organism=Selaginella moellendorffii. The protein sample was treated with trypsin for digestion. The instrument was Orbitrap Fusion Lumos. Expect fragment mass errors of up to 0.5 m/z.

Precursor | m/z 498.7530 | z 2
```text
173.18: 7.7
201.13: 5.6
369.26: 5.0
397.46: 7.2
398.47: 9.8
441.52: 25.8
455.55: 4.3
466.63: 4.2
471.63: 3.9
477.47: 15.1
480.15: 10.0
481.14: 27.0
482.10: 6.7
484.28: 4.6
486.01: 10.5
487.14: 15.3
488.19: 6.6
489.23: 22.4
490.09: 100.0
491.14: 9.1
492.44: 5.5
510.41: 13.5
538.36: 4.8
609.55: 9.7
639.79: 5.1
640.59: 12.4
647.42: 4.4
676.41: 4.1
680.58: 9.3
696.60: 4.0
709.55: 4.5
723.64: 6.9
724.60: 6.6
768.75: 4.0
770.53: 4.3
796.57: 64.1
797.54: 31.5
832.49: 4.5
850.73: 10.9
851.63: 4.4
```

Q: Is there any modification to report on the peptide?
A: Modifications to report: none.

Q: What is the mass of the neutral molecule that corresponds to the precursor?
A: Neutral mass = 2 × (m/z − 1.00728) = 995.491 Da.

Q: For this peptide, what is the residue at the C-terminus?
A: Lysine (K)

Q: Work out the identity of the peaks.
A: a2 = 173.18 | y8^2+ = 455.55 | b5 = 487.14 | b5 13C = 488.19 | precursor-H2O^2+ = 490.09 | y4-H2O = 492.44 | y4 = 510.41 | y6 = 709.55 | y7 = 796.57 | y7 13C = 797.54 | b8-H2O = 832.49 | b8 = 850.73 | b8 13C = 851.63

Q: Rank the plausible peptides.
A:
1. SLSAQEYAK	0.99

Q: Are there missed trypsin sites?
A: Zero.

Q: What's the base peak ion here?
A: m/z 490.09 is due to precursor-H2O^2+, that is, the whole peptide after loss of water.

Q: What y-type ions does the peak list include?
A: y4, y6, y7 and y8.

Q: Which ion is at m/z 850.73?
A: Peak at m/z 850.73, assigned b8: the first 8 residues (SLSAQEYA), charge 1+.